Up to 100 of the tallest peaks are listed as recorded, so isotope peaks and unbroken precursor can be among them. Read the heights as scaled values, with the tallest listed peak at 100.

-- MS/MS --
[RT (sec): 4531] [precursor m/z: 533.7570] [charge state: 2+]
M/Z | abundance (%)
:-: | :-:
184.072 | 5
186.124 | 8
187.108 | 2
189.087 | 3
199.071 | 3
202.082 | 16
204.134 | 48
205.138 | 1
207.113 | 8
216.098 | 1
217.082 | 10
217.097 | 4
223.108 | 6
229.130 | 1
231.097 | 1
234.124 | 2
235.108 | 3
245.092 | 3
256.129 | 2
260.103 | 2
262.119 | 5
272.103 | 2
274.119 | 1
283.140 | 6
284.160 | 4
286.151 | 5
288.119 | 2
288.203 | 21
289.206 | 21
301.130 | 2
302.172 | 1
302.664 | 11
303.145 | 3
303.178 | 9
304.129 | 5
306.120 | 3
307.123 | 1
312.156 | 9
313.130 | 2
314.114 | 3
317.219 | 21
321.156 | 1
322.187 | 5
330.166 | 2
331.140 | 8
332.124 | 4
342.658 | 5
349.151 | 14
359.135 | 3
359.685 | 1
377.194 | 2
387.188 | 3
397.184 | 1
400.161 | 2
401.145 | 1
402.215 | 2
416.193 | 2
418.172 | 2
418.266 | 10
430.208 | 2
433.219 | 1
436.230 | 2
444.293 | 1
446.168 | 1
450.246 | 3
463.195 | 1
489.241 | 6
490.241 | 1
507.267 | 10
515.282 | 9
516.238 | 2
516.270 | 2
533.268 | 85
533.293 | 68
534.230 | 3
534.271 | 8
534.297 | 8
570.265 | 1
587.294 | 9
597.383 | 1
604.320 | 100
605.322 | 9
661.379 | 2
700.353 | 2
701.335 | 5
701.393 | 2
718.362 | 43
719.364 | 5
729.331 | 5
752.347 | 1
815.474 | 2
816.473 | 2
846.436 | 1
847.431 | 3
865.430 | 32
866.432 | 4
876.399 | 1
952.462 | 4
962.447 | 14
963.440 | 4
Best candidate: NSFNPGQFR [99%]
Modified residues: none
Monoisotopic mass: 1065.4992 Da
Error: +0.2 ppm
Bond coverage: 7 of 8
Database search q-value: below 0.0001
Precursor neutral mass: 1065.499 Da
Peaks accounted for:
* 184.072 = b2-H2O
* 202.082 = b2
* 207.113 = int SF-CO
* 217.097 = int SF-H2O
* 234.124 = int FN-CO
* 235.108 = int SF
* 262.119 = int FN
* 283.140 = int PGQ
* 302.664 = y5^2+
* 321.156 = a3
* 322.187 = y2
* 331.140 = b3-H2O
* 332.124 = b3-NH3
* 349.151 = b3
* 359.685 = y6^2+
* 397.184 = int NPGQ
* 416.193 = int FNPG
* 430.208 = int PGQF
* 433.219 = y7^2+
* 446.168 = b4-NH3
* 450.246 = y3
* 463.195 = b4
* 507.267 = y4
* 587.294 = y5-NH3
* 604.320 = y5
* 605.322 = y5 iso1
* 701.335 = y6-NH3
* 718.362 = y6
* 719.364 = y6 iso1
* 865.430 = y7
* 866.432 = y7 iso1
* 952.462 = y8

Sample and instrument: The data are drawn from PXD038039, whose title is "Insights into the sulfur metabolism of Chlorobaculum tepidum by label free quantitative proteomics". The sample derives from Chlorobaculum tepidum TLS. Sample conditions: material: whole cell lysate; time: 40 hours post incubation. The peptides result from digestion with trypsin. The spectra were recorded with HCD fragmentation.